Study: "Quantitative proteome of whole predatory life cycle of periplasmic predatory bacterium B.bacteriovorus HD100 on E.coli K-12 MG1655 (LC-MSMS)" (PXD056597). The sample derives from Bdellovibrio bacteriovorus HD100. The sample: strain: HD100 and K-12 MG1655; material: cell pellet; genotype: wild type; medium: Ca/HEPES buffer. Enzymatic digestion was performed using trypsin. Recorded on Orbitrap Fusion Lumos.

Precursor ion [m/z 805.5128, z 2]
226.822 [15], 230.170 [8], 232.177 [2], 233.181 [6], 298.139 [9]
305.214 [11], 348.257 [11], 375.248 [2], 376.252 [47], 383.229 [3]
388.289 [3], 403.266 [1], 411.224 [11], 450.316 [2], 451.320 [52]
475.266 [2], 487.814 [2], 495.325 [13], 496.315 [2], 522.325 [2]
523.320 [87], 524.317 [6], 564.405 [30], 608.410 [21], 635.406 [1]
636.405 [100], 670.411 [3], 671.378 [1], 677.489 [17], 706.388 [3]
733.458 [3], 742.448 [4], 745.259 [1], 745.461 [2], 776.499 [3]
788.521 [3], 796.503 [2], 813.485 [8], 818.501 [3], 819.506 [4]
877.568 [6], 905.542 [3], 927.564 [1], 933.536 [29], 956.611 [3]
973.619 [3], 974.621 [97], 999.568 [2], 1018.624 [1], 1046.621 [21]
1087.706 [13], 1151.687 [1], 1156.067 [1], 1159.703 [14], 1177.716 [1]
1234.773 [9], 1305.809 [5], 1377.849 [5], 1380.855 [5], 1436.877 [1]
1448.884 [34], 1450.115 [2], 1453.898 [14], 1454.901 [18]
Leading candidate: [TMTpro]-AFLPAEIIK[TMTpro] - confident, 99%
Modifications: a TMTpro tag on the N-terminus and a TMTpro tag on K9 | Molecular formula: C65[13C]14H130N12[15N]4O18 | Calculated monoisotopic mass: 1609.0100 Da | Intensity explained: 77% | Source protein: thymidine phosphorylase (pdp, Q6MGR7) | Organism: Bdellovibrio bacteriovorus
Fragment assignments: 298.139 is int. PAE; 305.214 is cleaved tag; 348.257 is a1; 376.252 is b1; 411.224 is int. LPAE; 451.320 is y1; 487.814 is y6 2+; 495.325 is a2; 523.320 is b2; 564.405 is y2; 608.410 is a3; 636.405 is b3; 677.489 is y3; 733.458 is b4; 788.521 is y4-H2O; 796.503 is precursor-H2O 2+; 877.568 is y5; 905.542 is a6; 933.536 is b6; 956.611 is y6-H2O; 974.621 is y6; 1018.624 is a7; 1046.621 is b7; 1087.706 is y7; 1159.703 is b8; 1234.773 is y8